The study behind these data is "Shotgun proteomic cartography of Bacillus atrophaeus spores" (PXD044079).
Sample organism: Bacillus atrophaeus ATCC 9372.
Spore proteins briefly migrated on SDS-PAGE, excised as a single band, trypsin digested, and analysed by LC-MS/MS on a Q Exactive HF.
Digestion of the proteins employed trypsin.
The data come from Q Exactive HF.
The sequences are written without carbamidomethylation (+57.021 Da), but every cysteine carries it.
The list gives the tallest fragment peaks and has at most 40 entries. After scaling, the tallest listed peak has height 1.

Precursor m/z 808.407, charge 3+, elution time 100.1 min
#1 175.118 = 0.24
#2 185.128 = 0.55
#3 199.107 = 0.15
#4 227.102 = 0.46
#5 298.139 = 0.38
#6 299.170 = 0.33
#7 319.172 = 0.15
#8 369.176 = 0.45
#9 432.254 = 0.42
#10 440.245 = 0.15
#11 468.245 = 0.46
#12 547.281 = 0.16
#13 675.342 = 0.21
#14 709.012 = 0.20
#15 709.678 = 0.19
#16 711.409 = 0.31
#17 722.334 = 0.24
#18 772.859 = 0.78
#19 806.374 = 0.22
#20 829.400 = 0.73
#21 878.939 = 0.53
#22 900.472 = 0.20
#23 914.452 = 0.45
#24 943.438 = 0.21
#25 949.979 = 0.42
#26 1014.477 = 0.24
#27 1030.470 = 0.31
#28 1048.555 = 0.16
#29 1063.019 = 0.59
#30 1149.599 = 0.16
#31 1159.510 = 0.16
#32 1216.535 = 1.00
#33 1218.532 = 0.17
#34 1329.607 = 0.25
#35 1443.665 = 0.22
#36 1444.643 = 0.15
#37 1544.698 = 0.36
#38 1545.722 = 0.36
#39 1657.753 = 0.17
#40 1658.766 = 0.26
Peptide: LANPEAAVITNIGESHMQDLGSR
Chance of being right: 99%
Modifications: none | Molecular formula: C101H167N31O36S | Calculated mass: 2422.1911 Da | Intensity explained: 81% | Backbone bonds with an ion: 19 of 22 | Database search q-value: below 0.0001 | Protein's organism: Bacillus atrophaeus | Measured neutral mass: 2422.199 Da
Labelled peaks:
175.12,y1
185.13,b2
199.11,internal PE-CO
227.10,internal PE
298.14,internal PEA
299.17,b3
319.17,y3
369.18,internal PEAA
432.25,y4
468.25,internal PEAAV
547.28,y5
675.34,y6
709.01,y20+++
722.33,y13++
772.86,y14++
806.37,y7
829.40,y15++
878.94,y16++
914.45,y17++
943.44,y8
949.98,y18++
1030.47,y9
1063.02,y20++
1159.51,y10
1216.54,y11
1329.61,y12
1443.67,y13
1544.70,y14